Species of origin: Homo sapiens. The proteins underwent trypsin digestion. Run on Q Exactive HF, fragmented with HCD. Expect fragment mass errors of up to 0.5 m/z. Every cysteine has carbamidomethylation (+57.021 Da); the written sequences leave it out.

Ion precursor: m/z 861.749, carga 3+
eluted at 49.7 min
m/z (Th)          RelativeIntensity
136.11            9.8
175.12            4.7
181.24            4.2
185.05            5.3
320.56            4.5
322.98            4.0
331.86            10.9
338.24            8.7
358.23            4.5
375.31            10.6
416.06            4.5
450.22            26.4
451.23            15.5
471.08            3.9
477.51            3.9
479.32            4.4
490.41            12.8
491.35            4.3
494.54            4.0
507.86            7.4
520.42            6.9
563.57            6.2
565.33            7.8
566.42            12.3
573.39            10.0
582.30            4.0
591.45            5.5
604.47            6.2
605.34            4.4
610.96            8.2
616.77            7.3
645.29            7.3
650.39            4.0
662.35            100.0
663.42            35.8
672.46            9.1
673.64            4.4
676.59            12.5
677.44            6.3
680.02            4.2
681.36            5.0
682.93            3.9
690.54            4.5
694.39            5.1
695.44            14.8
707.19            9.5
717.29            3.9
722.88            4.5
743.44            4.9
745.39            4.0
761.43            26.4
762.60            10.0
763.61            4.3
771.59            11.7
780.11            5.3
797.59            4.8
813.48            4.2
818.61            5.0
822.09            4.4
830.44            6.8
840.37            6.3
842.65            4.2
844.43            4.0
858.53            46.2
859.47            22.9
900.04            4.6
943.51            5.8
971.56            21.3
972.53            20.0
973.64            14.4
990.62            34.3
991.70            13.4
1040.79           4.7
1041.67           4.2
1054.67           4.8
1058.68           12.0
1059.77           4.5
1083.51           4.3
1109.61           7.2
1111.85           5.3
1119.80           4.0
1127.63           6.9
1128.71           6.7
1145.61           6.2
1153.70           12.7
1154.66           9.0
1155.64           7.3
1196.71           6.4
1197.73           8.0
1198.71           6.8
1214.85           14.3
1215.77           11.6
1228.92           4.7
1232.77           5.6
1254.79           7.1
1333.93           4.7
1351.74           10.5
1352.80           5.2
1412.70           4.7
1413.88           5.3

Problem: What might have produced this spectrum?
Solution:
1. LSHIDEYISSSPTYQTVPDFQR (99%)

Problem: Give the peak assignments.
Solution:
  136.11 Imm-Y
  175.12 y1
  331.86 y5 2+
  338.24 b3
  450.22 y3
  565.33 y4
  566.42 b5
  573.39 b10 2+
  662.35 y5
  663.42 y5 isotope
  676.59 y11 2+
  695.44 b6
  707.19 b13-H2O 2+
  743.44 y6-H2O
  761.43 y6
  762.60 y6 isotope
  797.59 b14 2+
  858.53 b7
  859.47 b7 isotope
  971.56 b8
  990.62 y8
  991.70 y8 isotope
  1127.63 b10-H2O
  1145.61 b10
  1153.70 y9
  1154.66 y9 isotope
  1232.77 b11
  1254.79 y10
  1351.74 y11
  1352.80 y11 isotope

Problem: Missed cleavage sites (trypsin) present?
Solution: No missed sites.

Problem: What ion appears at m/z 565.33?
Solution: The peak at m/z 565.33 is y4: the last 4 residues (DFQR), charge 1+.

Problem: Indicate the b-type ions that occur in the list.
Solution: b3, b5, b6, b7, b8, b10, b11 and b14.

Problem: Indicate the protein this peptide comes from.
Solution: AMP deaminase 1 (AMPD1, P23109), residues 96 to 117.